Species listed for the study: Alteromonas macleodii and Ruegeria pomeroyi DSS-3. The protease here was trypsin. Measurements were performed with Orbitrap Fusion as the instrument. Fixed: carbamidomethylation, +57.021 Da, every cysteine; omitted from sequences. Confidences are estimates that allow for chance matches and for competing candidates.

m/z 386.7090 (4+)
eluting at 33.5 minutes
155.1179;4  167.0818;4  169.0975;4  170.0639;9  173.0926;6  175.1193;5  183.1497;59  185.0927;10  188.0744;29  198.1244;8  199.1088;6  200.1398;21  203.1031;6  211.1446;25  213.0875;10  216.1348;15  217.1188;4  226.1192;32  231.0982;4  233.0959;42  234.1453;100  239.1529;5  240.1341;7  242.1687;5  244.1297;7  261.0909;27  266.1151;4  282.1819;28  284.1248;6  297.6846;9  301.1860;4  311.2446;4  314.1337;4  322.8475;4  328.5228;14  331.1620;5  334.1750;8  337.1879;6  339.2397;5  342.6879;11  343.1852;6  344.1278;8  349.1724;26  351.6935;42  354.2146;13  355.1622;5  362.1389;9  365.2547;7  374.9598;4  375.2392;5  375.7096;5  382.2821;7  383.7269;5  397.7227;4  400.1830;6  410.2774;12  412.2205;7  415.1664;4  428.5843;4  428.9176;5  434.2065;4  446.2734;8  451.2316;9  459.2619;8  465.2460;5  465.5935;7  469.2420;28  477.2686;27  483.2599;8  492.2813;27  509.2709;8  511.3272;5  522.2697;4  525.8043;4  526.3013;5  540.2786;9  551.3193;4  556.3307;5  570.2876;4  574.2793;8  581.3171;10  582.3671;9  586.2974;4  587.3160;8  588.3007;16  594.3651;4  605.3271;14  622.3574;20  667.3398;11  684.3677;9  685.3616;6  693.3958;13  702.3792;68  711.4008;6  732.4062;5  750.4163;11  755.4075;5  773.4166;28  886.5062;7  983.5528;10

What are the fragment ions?
y2 (234.1453) | y3 (349.1724) | y4 (477.2686) | y5 (605.3271) | y6 (702.3792) | y6²⁺ (351.6935) | y7 (773.4166) | y8 (886.5062) | y9 (983.5528) | y9²⁺ (492.2813) | y9³⁺ (328.5228) | y10²⁺ (556.3307) | y12³⁺ (428.5843) | b2 (261.0909) | b3 (362.1389) | y2-H2O (216.1348) | y2-NH3 (217.1188) | y3-H2O (331.1620) | y4-H2O (459.2619) | y5-H2O (587.3160) | y5-NH3 (588.3007) | y6-H2O (684.3677) | y6-H2O²⁺ (342.6879) | y7-H2O (755.4075) | b3-H2O (344.1278) | b4-H2O (415.1664) | a2 (233.0959) | internal AP (169.0975) | internal TA (173.0926) | internal PI-CO (183.1497) | internal PQ-CO (198.1244) | internal AK (200.1398) | internal ET-CO (203.1031) | internal PI (211.1446) | internal ET-H2O (213.0875) | internal PQ (226.1192) | internal ET (231.0982) | internal KD (244.1297) | internal PIA (282.1819) | internal TAK (301.1860) | internal KPI (339.2397) | internal PQK (354.2146) | internal AKPI (410.2774) | internal PQKD (469.2420) | y12³⁺ 13C (428.9176)

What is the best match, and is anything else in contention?
METAKPIAPQKDSK - 99%

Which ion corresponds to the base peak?
That peak, m/z 234.1453, is y2: the last 2 residues (SK), charge 1+.

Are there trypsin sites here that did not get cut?
Missed cleavages: 1; C-terminal to K11.